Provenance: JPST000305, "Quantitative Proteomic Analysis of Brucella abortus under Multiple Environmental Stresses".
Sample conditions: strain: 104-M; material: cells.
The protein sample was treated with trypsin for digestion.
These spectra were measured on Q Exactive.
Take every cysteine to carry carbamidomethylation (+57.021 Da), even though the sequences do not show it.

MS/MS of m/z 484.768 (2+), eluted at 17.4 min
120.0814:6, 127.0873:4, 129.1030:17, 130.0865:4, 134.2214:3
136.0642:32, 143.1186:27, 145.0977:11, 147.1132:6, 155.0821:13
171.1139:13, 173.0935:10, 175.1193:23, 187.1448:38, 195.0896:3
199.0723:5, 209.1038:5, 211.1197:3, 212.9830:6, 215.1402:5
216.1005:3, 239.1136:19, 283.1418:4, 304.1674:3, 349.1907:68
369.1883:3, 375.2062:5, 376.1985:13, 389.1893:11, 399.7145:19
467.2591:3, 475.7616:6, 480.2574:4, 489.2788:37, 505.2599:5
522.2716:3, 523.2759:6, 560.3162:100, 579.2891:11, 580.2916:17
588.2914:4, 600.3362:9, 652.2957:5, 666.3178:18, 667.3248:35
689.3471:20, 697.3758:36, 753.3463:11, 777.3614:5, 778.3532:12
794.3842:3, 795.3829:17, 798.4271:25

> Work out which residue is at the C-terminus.
Arginine, symbol R.

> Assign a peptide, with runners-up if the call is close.
GLTHALNSR
P(correct): 99%

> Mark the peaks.
560.3162 -> y5, 349.1907 -> y6 2+, 187.1448 -> internal LT-CO, 489.2788 -> y4, 697.3758 -> y6, 143.1186 -> a2, 798.4271 -> y7, 175.1193 -> y1, 239.1136 -> internal TH, 399.7145 -> y7 2+, 376.1985 -> y3, 171.1139 -> b2, 475.7616 -> precursor-H2O 2+, 215.1402 -> internal LT, 209.1038 -> internal HA, 480.2574 -> b5, 211.1197 -> internal TH-CO

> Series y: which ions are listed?
y1, y3, y4, y5, y6 and y7.